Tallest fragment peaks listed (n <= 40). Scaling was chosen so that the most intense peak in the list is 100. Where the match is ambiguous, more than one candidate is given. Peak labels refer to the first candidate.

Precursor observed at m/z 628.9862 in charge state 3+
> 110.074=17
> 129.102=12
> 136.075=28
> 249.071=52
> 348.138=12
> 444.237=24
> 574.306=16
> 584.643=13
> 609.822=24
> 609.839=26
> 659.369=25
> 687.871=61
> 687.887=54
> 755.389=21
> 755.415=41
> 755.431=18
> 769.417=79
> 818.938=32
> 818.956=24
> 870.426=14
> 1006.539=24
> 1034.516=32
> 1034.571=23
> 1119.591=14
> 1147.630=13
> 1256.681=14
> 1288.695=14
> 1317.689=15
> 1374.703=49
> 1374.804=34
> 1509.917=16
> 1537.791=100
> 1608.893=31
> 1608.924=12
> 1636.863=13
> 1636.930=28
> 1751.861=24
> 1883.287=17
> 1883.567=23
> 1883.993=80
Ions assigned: b13^2 = 687.871; b13 = 1374.703; b9 = 1034.516; b12^2 = 659.369; b16 = 1751.861; a9 = 1006.539; b5 = 574.306; b12 = 1317.689; y16-17^2 = 870.426; b10 = 1147.630; b2^2 = 129.102
Candidates: {"KKMGEFELAIVAGEFTD": "90%"}
Modified residues: none
Formula: C85H133N19O27S
Precursor mass error: +1.5 ppm
Source protein: ATP-binding cassette sub-family E member 1 (ABCE1, P61221)
Residues the ladder does not order: M3-E5, F6-A9, V11-A12, E14-T16

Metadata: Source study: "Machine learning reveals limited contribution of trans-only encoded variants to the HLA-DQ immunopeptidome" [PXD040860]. The biological source of the sample is Homo sapiens. Recorded for this sample: run type: fraction series; strain: IHW09075; material: HLA-homozygous B lymphoblastoid cells; medium: RPMI with 15% fetal bovine serum and sodium pyruvate; extract: HLA-DQ-bound peptides (SPVL3 antibody affinity eluate); fraction: RP-HPLC fraction 21. Enzyme field: none; sample not digested. The instrument was TripleTOF 5600.